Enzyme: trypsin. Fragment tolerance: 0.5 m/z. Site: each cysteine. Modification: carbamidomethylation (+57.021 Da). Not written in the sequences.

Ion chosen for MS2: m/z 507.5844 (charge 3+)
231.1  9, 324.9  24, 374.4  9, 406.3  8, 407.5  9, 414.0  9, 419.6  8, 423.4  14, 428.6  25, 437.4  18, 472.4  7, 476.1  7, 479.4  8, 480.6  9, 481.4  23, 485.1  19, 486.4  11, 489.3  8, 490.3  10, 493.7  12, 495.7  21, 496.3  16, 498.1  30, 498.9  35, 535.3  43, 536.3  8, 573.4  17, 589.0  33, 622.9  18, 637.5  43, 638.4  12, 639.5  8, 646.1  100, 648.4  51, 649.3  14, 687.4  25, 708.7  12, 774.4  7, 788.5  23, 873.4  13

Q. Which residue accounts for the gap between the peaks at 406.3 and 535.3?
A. Measured gap 129.0 versus residue mass 129.0: a match to glutamate (E).

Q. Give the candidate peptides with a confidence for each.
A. DDNGKPFVLECVK
Estimated confidence: 99%
Other candidates: none found

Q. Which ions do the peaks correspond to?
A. 646.1 y11 2+ | 648.4 y5 | 535.3 y4 | 589.0 y10 2+ | 324.9 y5 2+ | 437.4 b8 2+ | 496.3 y8 2+ | 649.3 y5 13C | 873.4 b8 | 493.7 b9 2+ | 231.1 b2 | 374.4 y6 2+ | 406.3 y3 | 536.3 y4 13C | 774.4 b7